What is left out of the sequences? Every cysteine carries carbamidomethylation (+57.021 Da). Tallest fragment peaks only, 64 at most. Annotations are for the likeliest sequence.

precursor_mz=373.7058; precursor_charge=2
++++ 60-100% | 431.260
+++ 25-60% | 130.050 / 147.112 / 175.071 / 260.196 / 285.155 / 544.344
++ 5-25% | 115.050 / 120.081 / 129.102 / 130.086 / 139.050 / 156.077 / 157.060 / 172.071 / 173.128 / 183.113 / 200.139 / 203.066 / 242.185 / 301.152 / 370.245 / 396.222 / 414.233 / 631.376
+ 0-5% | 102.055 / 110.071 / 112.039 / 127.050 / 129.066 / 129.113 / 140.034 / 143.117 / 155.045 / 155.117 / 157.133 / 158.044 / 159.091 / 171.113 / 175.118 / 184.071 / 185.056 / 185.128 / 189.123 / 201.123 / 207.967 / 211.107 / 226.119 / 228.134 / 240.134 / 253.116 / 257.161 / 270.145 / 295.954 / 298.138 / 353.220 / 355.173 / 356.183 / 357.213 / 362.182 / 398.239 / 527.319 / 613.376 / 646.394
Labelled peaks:
y1-H2O	129.102
y1-NH3	130.086
internal LG-CO	143.117
y1	147.112
internal LG	171.113
internal GN	172.071
internal SL-CO	173.128
a2	175.071
internal SL-H2O	183.113
b2-H2O	185.056
internal NL-CO	200.139
internal SL	201.123
b2	203.066
internal NL	228.134
y2-H2O	242.185
y2	260.196
internal LGN	285.155
b3-H2O	298.138
y3-NH3	357.213
internal LGNL	398.239
y4-NH3	414.233
y4	431.260
y5-NH3	527.319
y5	544.344
y6	631.376
Candidates:
  DSLGNLK - 98%
Elemental formula: C31H55N9O12
Calculated monoisotopic mass: 745.3970 Da
Precursor error: +0.0 ppm
Share of listed intensity explained: 72%
Backbone bonds with an ion: 5 of 6
Precursor neutral mass: 745.397 Da
Residues whose order the peaks leave open: G4-N5

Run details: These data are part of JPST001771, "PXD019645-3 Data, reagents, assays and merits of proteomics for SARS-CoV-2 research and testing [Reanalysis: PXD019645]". The sample: material: cells. Proteins were proteolysed with trypsin. Instrument used: Orbitrap Fusion Lumos.